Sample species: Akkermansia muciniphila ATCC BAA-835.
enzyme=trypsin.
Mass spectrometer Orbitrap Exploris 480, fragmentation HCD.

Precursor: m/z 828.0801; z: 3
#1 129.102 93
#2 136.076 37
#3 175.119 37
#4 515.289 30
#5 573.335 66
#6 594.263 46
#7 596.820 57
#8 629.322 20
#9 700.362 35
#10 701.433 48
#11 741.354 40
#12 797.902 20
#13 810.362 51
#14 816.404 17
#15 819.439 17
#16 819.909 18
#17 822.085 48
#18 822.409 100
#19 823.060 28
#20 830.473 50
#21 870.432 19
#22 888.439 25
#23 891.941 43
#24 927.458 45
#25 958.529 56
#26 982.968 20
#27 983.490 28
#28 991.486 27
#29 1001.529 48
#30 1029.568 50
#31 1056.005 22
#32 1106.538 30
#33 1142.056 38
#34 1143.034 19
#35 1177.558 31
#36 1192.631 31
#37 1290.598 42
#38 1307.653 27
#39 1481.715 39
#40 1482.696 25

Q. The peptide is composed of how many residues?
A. It contains 22 residues.

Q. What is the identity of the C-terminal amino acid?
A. That is arginine (R).

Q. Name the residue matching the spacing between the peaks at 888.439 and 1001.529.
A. Observed difference: 113.090. Matching residue: leucine or isoleucine (L/I). Residue mass: 113.084.

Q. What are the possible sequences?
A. KAATEQASTIC(pam)DYAQEKGEVIR, fairly high, 90%

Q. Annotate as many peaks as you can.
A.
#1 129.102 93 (n/a)
#2 136.076 37 (imm Y)
#3 175.119 37 (y1)
#4 515.289 30 (y9^2)
#5 573.335 66 (y5)
#6 594.263 46 (n/a)
#7 596.820 57 (y10^2)
#8 629.322 20 (b6)
#9 700.362 35 (b7)
#10 701.433 48 (y6)
#11 741.354 40 (y12^2)
#12 797.902 20 (y13^2)
#13 810.362 51 (n/a)
#14 816.404 17 (n/a)
#15 819.439 17 (n/a)
#16 819.909 18 (n/a)
#17 822.085 48 (parent-H2O^3)
#18 822.409 100 (parent-NH3^3)
#19 823.060 28 (n/a)
#20 830.473 50 (y7)
#21 870.432 19 (b9-H2O)
#22 888.439 25 (b9)
#23 891.941 43 (y15^2)
#24 927.458 45 (y16^2)
#25 958.529 56 (y8)
#26 982.968 20 (y17-NH3^2)
#27 983.490 28 (n/a)
#28 991.486 27 (y17^2)
#29 1001.529 48 (b10)
#30 1029.568 50 (y9)
#31 1056.005 22 (y18^2)
#32 1106.538 30 (y19^2)
#33 1142.056 38 (y20^2)
#34 1143.034 19 (n/a)
#35 1177.558 31 (y21^2)
#36 1192.631 31 (y10)
#37 1290.598 42 (b12)
#38 1307.653 27 (y11)
#39 1481.715 39 (y12)
#40 1482.696 25 (n/a)

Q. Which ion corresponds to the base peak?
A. m/z 822.409 is parent-NH3^3: the whole peptide after loss of ammonia.

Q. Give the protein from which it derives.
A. DUF883 domain-containing protein (Amuc_0162, B2ULW2), residues 48 to 69.